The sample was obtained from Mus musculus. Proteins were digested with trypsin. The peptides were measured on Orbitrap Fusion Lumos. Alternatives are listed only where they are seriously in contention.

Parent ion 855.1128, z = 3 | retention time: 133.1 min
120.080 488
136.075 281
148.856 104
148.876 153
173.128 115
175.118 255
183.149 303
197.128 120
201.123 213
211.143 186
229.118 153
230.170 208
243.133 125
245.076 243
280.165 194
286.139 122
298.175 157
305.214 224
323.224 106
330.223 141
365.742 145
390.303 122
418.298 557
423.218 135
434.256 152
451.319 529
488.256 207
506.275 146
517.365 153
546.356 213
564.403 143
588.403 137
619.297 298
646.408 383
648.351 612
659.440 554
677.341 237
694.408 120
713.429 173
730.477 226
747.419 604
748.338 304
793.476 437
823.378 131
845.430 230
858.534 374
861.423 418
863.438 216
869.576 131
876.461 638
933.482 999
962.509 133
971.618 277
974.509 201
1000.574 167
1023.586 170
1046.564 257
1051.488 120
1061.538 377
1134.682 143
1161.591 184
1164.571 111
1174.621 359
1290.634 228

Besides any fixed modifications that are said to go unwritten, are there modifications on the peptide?
Yes - a TMTpro tag on the N-terminus.

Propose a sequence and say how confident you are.
[TMTpro]-EVDVEGLDEVLSLLEMGNAAR
Confidence: 0.99

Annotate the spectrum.
175.118 y1+, 286.139 int VEG, 305.214 intact tag, 434.256 b1+, 488.256 y5+, 619.297 y6+, 648.351 b3+, 747.419 b4+, 748.338 y7+, 861.423 y8+, 876.461 b5+, 933.482 b6+, 974.509 y9+, 1046.564 b7+, 1061.538 y10+, 1161.591 b8+, 1174.621 y11+, 1290.634 b9+

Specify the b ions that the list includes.
b1, b3, b4, b5, b6, b7, b8 and b9.

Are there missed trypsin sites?
None.

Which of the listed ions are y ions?
y1, y5, y6, y7, y8, y9, y10 and y11.

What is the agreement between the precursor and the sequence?
The expected m/z is 855.1130, making the error -0.2 ppm.